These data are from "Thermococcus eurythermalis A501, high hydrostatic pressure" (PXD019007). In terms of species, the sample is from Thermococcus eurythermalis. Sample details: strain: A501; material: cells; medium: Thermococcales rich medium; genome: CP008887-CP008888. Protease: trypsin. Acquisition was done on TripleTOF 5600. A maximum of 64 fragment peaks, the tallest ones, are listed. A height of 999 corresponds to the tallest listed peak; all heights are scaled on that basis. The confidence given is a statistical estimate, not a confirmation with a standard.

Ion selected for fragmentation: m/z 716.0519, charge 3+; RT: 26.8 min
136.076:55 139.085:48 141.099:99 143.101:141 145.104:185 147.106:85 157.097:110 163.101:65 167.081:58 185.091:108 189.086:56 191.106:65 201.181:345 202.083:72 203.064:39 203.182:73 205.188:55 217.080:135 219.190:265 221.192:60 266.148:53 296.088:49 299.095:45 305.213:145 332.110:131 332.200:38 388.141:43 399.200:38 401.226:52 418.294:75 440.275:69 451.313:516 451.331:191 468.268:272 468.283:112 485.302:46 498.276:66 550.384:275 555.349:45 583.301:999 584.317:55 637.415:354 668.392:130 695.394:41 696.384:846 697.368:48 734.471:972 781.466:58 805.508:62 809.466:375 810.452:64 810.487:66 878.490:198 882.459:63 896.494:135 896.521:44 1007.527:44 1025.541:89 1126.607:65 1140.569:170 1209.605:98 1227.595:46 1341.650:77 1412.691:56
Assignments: 451.31 [y1 +K(itraq8)], 550.38 [y2 +V], 637.42 [y3 +S], 734.47 [y4 +P], 805.51 [y5 +A], 468.28 [b1 +(itraq8)-Y], 583.30 [b2 +D], 696.38 [b3 +L], 809.47 [b4 +L], 896.49 [b5 +S], 1025.54 [b6 +E], 1140.57 [b7 +D], 1227.60 [b8 +S], 1341.65 [b9 +N], 1412.69 [b10 +A], 878.49 [b5-H2O], 1007.53 [b6-H2O], 1209.61 [b8-H2O], 440.28 [a1], 668.39 [a3], 157.10 [internal PS-CO], 167.08 [internal PS-H2O], 185.09 [internal PS], 189.09 [internal SE-CO], 202.08 [internal SN], 203.06 [internal DS], 217.08 [internal SE], 332.11 [internal SED], 136.08 [imm(Y)], 305.21 [cleaved tag]
Putative peptide: (itraq8)-YDLLSEDSNAPSVK(itraq8)
How sure: confident, 99%
Molecular formula: C80[13C]14H152N22[15N]2O32 | Monoisotopic mass: 2145.1415 Da | Error: -3.5 ppm | Intensity explained: 69% | Bond coverage: 13 of 13 | Protein match: DNA-binding protein (TEU_00370, A0A097QR10) | Position in protein: 188-201 | Organism: Thermococcus eurythermalis